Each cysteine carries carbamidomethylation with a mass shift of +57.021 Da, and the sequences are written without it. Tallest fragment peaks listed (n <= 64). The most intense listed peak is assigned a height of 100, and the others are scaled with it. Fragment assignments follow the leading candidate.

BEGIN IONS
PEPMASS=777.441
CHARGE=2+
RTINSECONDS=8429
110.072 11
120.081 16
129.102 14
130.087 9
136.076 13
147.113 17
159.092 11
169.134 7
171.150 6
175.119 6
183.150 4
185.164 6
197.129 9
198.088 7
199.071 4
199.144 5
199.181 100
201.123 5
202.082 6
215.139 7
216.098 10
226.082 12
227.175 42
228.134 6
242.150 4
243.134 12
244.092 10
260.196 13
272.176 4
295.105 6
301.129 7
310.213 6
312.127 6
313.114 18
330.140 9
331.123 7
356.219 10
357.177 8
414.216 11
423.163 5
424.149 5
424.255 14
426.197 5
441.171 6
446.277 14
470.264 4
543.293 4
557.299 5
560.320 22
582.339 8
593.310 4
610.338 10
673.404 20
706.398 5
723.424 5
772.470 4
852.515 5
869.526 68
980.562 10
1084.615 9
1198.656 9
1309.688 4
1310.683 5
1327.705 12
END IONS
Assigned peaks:
- y1 +K, 147.11
- y2 +L, 260.20
- y3 +W, 446.28
- y4 +N, 560.32
- y5 +L, 673.40
- y6 +V, 772.47
- y7 +P, 869.53
- y9 +SQ, 1084.62
- y10 +N, 1198.66
- y11 +E, 1327.71
- b2 +II, 227.18
- b3 +E, 356.22
- b4 +N, 470.26
- b5 +S, 557.30
- y1-H2O, 129.10
- y1-NH3, 130.09
- y4-NH3, 543.29
- y8-NH3, 980.56
- y11-H2O, 1309.69
- y11-NH3, 1310.68
- a2, 199.18
- PV-CO internal, 169.13
- PV internal, 197.13
- SQ-H2O internal, 198.09
- NS internal, 202.08
- IE-CO internal, 215.14
- SQ internal, 216.10
- EN-H2O internal, 226.08
- LN internal, 228.13
- IE internal, 243.13
- EN internal, 244.09
- NW internal, 301.13
- PVL internal, 310.21
- ENS-H2O internal, 313.11
- NSQ internal, 330.14
- ENS internal, 331.12
- IEN internal, 357.18
- LNW internal, 414.22
- PVLN internal, 424.26
- PVLNW internal, 610.34
- PVLNWL internal, 723.42
- immonium W, 159.09
Likeliest peptide: IIENSQPVLNWLK - 99%
Modifications: none
Chemical formula: C72H116N18O20
Monoisotopic mass: 1552.8613 Da
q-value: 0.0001
From protein: Eukaryotic translation initiation factor 5 (C37C3.2, Q22918)
Protein positions: 358-370
Protein's organism: Caenorhabditis elegans

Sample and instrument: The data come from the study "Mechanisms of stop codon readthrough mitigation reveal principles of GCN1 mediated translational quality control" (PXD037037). Organisms in this study: Caenorhabditis elegans and Homo sapiens. Peptides were produced with trypsin as the protease. Fragment spectra were generated by HCD and measured on Q Exactive HF.